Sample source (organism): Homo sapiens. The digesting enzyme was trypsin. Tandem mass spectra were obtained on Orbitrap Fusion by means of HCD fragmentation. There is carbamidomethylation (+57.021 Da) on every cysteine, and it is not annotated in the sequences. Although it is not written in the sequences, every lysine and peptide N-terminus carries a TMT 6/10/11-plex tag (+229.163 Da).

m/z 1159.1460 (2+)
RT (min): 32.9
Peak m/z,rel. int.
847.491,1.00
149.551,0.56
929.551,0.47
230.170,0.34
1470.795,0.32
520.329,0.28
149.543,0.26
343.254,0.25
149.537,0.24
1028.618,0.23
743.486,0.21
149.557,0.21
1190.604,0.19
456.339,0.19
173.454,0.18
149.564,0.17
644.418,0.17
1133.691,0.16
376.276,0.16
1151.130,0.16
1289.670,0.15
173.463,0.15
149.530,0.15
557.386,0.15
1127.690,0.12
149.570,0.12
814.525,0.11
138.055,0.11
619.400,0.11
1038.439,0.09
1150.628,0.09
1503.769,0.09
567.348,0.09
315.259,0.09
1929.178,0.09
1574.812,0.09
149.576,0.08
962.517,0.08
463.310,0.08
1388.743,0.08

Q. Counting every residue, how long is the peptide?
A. 18 residues long.

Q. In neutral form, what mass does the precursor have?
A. 2316.277 Da, i.e. (m/z − 1.00728) × 2.

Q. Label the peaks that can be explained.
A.
- 847.49: y6
- 929.55: b7
- 230.17: intact tag
- 1470.80: b12
- 520.33: y3
- 343.25: b1
- 1028.62: b8
- 743.49: b5
- 1190.60: y9
- 456.34: b2
- 644.42: b4
- 376.28: y1
- 1151.13: precursor-NH3^2 M+1
- 1289.67: y10
- 557.39: b3
- 1127.69: b9
- 814.53: b6
- 619.40: y4
- 1150.63: precursor-NH3^2
- 1503.77: y12
- 315.26: a1
- 1574.81: y13
- 962.52: y7
- 463.31: y2
- 1388.74: y11

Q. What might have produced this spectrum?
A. LITSVADVVNNDPMVGSK (0.99)

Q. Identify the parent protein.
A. Glycogen phosphorylase, liver form (PYGL, P06737), residues 623 to 640.

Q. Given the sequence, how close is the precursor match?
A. Against the calculated m/z of 1159.1455, the error is +0.4 ppm.

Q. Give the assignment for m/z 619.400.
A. The peak at m/z 619.400 is the ion y4, which here means the last 4 residues (VGSK), charge 1+.